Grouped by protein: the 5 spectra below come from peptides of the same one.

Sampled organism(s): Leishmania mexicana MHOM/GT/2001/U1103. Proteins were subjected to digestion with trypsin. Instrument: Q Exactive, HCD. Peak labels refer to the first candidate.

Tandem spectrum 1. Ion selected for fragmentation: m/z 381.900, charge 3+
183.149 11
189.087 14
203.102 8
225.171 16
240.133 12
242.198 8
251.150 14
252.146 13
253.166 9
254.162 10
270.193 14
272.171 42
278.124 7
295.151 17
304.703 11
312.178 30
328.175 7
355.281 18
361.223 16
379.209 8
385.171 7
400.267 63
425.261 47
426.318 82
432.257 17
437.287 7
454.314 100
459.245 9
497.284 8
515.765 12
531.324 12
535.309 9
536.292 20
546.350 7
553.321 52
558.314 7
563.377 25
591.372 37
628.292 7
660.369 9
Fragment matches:
312.178,y(2) +HR
425.261,y(3) +L
553.321,y(4) +Q
270.193,b(2) +RL
454.314,b(4) +LA
591.372,b(5) +H
295.151,y(2)-NH3
535.309,y(4)-H2O
536.292,y(4)-NH3
253.166,b(2)-NH3
437.287,b(4)-NH3
242.198,a(2)
355.281,a(3)
426.318,a(4)
563.377,a(5)
251.150,internal LH
379.209,internal HQL
Assignment: RLLAHQLHR - 0.99

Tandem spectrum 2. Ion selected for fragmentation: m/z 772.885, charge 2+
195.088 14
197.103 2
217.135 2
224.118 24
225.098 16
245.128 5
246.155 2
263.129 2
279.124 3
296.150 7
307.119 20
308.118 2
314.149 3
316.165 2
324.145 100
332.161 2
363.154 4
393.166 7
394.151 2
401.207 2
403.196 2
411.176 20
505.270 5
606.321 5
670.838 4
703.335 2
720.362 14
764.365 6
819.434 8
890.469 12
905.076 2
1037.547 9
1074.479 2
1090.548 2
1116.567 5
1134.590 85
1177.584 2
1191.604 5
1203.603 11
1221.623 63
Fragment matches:
246.155,y(2) +AR
505.270,y(5) +SAT
606.321,y(6) +T
720.362,y(7) +N
819.434,y(8) +V
890.469,y(9) +A
1037.547,y(10) +F
1134.590,y(11) +P
1221.623,y(12) +S
324.145,b(2) +WH
411.176,b(3) +S
703.335,y(7)-NH3
1116.567,y(11)-H2O
1203.603,y(12)-H2O
670.838,y(13)-H2O(2+)
393.166,b(3)-H2O
296.150,a(2)
764.365,precursor-NH3(2+)
197.103,internal HS-CO
217.135,internal PF-CO
225.098,internal HS
245.128,internal PF
314.149,internal SPF-H2O
316.165,internal PFA
332.161,internal SPF
403.196,internal SPFA
Assignment: WHSPFAVNTSATAR - 0.99

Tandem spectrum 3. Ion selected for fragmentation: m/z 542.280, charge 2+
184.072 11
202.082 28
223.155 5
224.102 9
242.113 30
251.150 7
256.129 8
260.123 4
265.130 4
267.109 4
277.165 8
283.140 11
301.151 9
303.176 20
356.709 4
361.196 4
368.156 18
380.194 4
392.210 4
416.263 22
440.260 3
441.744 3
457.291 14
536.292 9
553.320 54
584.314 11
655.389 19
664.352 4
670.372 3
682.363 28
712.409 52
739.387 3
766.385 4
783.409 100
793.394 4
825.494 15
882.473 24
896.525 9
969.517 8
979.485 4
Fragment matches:
303.176,y(2) +QR
416.263,y(3) +I
553.320,y(4) +H
277.165,y(4)(2+)
682.363,y(5) +E
783.409,y(6) +T
392.210,y(6)(2+)
882.473,y(7) +V
441.744,y(7)(2+)
969.517,y(8) +S
202.082,b(2) +NS
301.151,b(3) +V
536.292,y(4)-NH3
664.352,y(5)-H2O
766.385,y(6)-NH3
184.072,b(2)-H2O
283.140,b(3)-H2O
223.155,internal HI-CO
251.150,internal HI
267.109,internal EH
368.156,internal TEH
380.194,internal EHI
Assignment: NSVTEHIQR - 0.99
Probable second peptide in the scan: STALGPTPGKR, 2+, precursor 542.81. Ions: b(3) 260.123, y(4) 457.291, y(6) 655.389, y(7) 712.409, y(8) 825.494

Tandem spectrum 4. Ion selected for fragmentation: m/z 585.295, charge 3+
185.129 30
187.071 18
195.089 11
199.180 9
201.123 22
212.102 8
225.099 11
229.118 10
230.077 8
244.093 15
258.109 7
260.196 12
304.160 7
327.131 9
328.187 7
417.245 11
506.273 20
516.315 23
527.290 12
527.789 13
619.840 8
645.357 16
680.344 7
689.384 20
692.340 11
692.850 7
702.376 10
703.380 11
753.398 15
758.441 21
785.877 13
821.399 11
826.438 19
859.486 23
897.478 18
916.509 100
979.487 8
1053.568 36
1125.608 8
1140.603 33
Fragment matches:
304.160,y(2) +ER
417.245,y(3) +L
516.315,y(4) +V
645.357,y(5) +E
758.441,y(6) +L
859.486,y(7) +T
916.509,y(8) +G
1053.568,y(9) +H
527.290,y(9)(2+)
1140.603,y(10) +S
692.340,y(12)(2+) +NE
185.129,b(2) +IA
187.071,internal AD
195.089,internal HG
201.123,internal EV-CO
225.099,internal SH
229.118,internal EV
230.077,internal DN
244.093,internal NE
258.109,internal AAD
527.789,y(9)(2+) isotope
Assignment: IAADNESHGTLEVLER - 0.99

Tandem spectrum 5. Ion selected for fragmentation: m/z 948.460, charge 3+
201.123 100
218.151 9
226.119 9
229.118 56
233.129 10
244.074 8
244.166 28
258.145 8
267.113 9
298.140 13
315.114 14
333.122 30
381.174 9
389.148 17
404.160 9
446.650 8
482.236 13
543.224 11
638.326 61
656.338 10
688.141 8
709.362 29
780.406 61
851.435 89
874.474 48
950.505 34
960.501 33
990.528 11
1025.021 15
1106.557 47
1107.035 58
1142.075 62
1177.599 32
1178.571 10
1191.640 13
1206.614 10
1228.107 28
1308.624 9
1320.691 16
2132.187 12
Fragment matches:
482.236,y(4)
638.326,y(6) +GV
709.362,y(7) +A
780.406,y(8) +A
851.435,y(9) +A
950.505,y(10) +V
1191.640,y(12) +QL
1320.691,y(13) +E
874.474,y(17)(2+)
960.501,y(19)(2+) +GD
1025.021,y(20)(2+) +E
1106.557,y(21)(2+) +Y
1142.075,y(22)(2+) +A
1177.599,y(23)(2+) +A
1228.107,y(24)(2+) +T
229.118,b(2) +DI
389.148,b(3) +C[Carbamidomethyl]
543.224,b(5)-H2O
201.123,a(2)
315.114,internal C[Carbamidomethyl]TA-H2O
333.122,internal C[Carbamidomethyl]TA
404.160,internal C[Carbamidomethyl]TAA
Assignment: DIC[Carbamidomethyl]TAAYEGDTARVEQLVAAAGVYSGR - 0.99

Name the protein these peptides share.
Uncharacterized protein (LMXM_05_0260, E9AKD1).

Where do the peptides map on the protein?
DICTAAYEGDTARVEQLVAAAGVYSGR (7-33), WHSPFAVNTSATAR (34-47), RLLAHQLHR (154-162), NSVTEHIQR (163-171), IAADNESHGTLEVLER (286-301).

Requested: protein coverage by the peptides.
19%, that is 75 of 390 residues.